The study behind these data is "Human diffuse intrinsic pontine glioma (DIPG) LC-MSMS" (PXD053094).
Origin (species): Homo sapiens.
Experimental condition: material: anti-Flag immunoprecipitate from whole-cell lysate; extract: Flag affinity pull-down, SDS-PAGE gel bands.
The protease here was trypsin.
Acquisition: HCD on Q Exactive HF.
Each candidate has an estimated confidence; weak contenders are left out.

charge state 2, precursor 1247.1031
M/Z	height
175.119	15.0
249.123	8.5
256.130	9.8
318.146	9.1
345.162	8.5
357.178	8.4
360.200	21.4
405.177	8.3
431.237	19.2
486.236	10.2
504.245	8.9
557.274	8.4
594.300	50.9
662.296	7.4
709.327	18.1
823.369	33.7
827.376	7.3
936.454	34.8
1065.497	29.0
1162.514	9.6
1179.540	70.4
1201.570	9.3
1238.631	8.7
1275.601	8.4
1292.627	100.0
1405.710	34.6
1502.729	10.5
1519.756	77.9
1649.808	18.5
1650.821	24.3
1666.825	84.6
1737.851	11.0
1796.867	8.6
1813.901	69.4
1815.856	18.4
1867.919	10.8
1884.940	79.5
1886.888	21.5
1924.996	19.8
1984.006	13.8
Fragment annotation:
175.119  y_1
249.123  b_2
318.146  b_3-H2O
345.162  int(C(pam)VA)
357.178  int(LNE)
360.200  y_3
431.237  y_4
594.300  y_5
662.296  b_6-H2O
709.327  y_6
823.369  y_7
827.376  b_7
936.454  y_8
1065.497  y_9
1162.514  y_10-NH3
1179.540  y_10
1201.570  b_10
1275.601  y_11-NH3
1292.627  y_11
1405.710  y_12
1502.729  y_13-NH3
1519.756  y_13
1649.808  y_14-NH3
1650.821  y_14-NH3 isotope
1666.825  y_14
1796.867  y_15-NH3
1813.901  y_15
1884.940  y_16
1984.006  y_17
Top hit: FTSC(pam)VAFFNILNELNDYAGQR
ID confidence: fair, 75%
Measured neutral mass: 2492.192 Da